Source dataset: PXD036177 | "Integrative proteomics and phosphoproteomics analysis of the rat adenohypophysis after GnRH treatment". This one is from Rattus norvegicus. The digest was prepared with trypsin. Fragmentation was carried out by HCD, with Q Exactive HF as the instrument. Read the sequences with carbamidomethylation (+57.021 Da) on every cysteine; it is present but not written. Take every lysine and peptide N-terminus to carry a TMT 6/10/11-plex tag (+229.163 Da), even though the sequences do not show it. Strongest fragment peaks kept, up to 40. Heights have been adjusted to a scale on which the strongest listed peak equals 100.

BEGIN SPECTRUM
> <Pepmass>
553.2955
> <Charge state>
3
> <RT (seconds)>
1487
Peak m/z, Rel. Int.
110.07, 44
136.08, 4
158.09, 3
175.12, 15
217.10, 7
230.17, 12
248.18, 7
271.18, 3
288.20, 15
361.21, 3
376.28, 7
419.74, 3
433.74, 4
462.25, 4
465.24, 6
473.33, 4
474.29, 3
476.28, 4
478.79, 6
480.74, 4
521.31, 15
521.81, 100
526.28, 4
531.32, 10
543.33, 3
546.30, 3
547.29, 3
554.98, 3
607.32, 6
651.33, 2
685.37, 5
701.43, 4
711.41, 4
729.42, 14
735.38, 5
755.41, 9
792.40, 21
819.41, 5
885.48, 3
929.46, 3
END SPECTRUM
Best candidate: MIGPTHGQMTVTR
Match probability: 99%
Elemental formula: C67[13C]4H121N20[15N]O20S2; Calculated mass: 1656.8643 Da; Observed mass: 1656.865 Da
Peak labels:
mz,ion
110.07,imm. H
158.09,y1-NH3+
175.12,y1+
230.17,tag ion
361.21,b1+
433.74,b6++
462.25,b7++
465.24,y8++
476.28,y4+
526.28,b8++
531.32,b3+
547.29,parent-H2O+++
607.32,y5+
701.43,a5+
711.41,b5-H2O+
729.42,b5+
735.38,y6+
792.40,y7+
929.46,y8+